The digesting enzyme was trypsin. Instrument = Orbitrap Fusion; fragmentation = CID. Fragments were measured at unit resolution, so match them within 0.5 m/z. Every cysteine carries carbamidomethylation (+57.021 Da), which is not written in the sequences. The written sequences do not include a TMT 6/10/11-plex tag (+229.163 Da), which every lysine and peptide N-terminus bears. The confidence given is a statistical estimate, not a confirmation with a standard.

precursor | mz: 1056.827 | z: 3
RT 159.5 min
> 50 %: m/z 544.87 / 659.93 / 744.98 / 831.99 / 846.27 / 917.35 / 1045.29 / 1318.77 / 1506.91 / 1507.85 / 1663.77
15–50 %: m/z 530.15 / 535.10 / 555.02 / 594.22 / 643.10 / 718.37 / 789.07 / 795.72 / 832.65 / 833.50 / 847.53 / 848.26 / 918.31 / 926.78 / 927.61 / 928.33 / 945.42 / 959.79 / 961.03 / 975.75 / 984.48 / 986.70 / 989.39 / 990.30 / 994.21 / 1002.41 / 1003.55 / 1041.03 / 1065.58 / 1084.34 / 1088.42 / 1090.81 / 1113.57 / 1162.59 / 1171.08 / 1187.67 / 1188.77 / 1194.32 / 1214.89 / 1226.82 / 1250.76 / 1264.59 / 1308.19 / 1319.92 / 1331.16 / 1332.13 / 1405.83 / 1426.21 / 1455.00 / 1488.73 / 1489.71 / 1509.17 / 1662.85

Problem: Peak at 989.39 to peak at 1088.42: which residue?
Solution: It works out to 99.03, which fits valine (V) (residue mass 99.07).

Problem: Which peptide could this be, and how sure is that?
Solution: NADIMSQVVMSTPGEEWFAGAYGDQVH - 99%

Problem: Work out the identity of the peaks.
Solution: 555.02 -> y5, 718.37 -> y6, 846.27 -> y8, 917.35 -> y9, 1250.76 -> y11, 1662.85 -> y15, 831.99 -> y15++, 1041.03 -> y19++, 1090.81 -> y20++, 530.15 -> b3, 989.39 -> b7, 1088.42 -> b8, 1187.67 -> b9, 1318.77 -> b10, 1405.83 -> b11, 959.79 -> b16++, 1488.73 -> b12-H2O, 1506.91 -> b12 or b26++, 918.31 -> y9 isotope, 990.30 -> b7 isotope, 1319.92 -> b10 isotope, 1663.77 -> y15 isotope

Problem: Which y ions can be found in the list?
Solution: y5, y6, y8, y9, y11, y15, y19 and y20.

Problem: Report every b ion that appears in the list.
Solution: b3, b7, b8, b9, b10, b11 and b16.

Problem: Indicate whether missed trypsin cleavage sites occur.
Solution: Zero.

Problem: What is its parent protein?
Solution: Dipeptidyl-peptidase 4 (PAPYR_119, A0ABQ8UZB7), residues 442 to 468.